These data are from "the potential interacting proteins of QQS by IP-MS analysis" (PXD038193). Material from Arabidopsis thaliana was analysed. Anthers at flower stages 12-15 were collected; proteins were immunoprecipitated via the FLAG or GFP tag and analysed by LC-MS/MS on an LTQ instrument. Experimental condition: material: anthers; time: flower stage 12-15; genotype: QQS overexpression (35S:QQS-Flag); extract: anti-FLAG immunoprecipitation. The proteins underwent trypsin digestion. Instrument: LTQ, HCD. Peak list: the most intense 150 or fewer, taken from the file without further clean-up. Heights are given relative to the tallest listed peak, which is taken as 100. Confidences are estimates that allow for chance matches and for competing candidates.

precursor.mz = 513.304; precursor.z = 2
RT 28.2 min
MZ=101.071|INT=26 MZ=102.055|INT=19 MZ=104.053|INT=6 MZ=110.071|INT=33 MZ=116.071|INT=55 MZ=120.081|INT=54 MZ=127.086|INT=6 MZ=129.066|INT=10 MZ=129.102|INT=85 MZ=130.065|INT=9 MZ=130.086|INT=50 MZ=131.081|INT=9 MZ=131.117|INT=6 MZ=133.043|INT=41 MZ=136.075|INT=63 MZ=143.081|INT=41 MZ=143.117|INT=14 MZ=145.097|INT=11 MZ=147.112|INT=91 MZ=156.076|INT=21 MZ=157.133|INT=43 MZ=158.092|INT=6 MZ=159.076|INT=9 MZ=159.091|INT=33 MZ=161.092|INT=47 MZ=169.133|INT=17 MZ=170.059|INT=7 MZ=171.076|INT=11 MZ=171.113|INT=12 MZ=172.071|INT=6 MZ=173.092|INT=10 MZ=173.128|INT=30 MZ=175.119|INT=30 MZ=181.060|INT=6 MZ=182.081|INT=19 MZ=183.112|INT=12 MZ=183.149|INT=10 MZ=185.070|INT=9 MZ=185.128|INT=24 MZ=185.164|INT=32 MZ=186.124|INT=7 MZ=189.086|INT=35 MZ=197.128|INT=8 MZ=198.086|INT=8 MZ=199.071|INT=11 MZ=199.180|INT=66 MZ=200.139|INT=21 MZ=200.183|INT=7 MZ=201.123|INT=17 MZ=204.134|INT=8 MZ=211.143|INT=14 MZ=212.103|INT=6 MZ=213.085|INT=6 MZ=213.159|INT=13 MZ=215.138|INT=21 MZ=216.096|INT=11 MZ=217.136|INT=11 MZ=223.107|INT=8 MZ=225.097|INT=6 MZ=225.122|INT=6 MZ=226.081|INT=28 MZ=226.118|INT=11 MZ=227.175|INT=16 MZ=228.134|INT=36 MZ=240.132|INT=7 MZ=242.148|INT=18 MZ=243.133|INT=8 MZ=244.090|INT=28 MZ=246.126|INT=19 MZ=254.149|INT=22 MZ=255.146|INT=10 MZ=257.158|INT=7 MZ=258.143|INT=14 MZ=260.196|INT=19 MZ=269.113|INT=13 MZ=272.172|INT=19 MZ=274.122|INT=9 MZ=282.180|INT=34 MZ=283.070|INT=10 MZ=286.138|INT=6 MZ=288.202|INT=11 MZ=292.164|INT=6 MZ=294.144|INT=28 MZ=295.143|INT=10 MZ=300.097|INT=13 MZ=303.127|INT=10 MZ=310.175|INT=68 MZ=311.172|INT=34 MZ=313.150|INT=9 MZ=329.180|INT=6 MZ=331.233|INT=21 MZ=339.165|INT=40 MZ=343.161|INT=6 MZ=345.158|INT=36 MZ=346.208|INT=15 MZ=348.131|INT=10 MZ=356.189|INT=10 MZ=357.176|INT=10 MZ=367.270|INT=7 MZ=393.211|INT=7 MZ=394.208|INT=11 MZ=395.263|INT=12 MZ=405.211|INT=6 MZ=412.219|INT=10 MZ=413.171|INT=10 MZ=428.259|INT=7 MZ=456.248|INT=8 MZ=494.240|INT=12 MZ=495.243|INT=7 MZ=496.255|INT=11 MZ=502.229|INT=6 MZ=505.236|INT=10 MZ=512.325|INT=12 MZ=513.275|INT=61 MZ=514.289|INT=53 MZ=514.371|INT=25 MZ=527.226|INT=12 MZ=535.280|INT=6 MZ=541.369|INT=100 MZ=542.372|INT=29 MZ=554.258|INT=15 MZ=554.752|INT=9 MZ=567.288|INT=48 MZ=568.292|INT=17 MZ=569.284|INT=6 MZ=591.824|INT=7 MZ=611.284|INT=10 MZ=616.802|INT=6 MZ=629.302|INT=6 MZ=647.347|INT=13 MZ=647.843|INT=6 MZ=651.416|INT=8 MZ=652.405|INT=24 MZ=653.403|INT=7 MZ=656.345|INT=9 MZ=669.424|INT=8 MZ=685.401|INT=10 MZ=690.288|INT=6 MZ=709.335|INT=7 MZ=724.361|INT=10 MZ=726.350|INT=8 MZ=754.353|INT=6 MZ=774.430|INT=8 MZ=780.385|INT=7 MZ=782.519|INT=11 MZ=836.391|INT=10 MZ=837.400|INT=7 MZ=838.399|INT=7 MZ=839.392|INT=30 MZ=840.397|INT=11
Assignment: ENLQPLALK, confident
Formula: C46H80N12O14 | Backbone bonds with an ion: 6 of 8 | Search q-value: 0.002 | Order not fixed by the main ion series: E1-N2, P5-L6
Fragment ions: y1 (147.112); y2 (260.196); y3 (331.233); y5 (541.369); y6 (669.424); y7 (782.519); b2 (244.090); b3 (357.176); y1-18 (129.102); y1-17 (130.086); y6-17 (652.405); b2-18 (226.081); b3-18 (339.165); a1 (102.055); a2 (216.096); a3 (329.180); internal-PLA (282.180); internal-PLAL (395.263); imm Q (101.071); y5+i (542.372); y6-17+i (653.403)